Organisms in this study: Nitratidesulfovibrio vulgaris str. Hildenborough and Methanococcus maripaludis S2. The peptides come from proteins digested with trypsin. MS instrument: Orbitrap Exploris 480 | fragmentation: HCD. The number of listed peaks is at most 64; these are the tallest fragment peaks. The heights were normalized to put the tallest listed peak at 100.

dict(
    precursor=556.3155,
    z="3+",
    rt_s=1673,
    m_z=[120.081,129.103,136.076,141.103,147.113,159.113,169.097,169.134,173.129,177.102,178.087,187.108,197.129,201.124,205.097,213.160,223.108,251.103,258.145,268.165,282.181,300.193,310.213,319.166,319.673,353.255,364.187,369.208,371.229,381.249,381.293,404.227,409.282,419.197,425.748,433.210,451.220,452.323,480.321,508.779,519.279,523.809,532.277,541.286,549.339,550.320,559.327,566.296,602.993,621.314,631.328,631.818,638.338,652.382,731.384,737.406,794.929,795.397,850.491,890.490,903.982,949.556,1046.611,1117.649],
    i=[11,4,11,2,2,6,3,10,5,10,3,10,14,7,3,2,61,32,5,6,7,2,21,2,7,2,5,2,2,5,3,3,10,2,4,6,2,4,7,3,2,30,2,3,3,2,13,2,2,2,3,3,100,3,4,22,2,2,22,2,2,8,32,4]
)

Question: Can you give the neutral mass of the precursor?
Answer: The value is 1665.925 Da, the product of (m/z − 1.00728) and 3.

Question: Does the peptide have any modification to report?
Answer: No, none to report.

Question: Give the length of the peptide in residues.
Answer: Residue count: 16.

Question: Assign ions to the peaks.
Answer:
* 404.23 = y4
* 541.29 = y5
* 638.34 = y6
* 319.67 = y6(2+)
* 737.41 = y7
* 369.21 = y7(2+)
* 850.49 = y8
* 425.75 = y8(2+)
* 949.56 = y9
* 1046.61 = y10
* 523.81 = y10(2+)
* 1117.65 = y11
* 559.33 = y11(2+)
* 652.38 = y13(2+)
* 251.10 = b2
* 364.19 = b3
* 451.22 = b4
* 433.21 = b4-H2O
* 532.28 = b5-H2O
* 223.11 = a2
* 141.10 = int. AP-CO
* 159.11 = int. SV-CO
* 169.10 = int. AP
* 169.13 = int. PV-CO
* 173.13 = int. IS-CO
* 187.11 = int. SV
* 197.13 = int. PV
* 201.12 = int. IS
* 213.16 = int. VL
* 258.15 = int. SVA
* 268.17 = int. VAP
* 282.18 = int. ISV-H2O
* 300.19 = int. ISV
* 310.21 = int. PVL
* 371.23 = int. ISVA
* 381.25 = int. APVL
* 409.28 = int. PVLV
* 136.08 = Y immonium

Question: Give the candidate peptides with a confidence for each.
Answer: SYISVAPVLVPHTAGR (confident)

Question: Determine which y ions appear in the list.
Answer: y4, y5, y6, y7, y8, y9, y10, y11 and y13.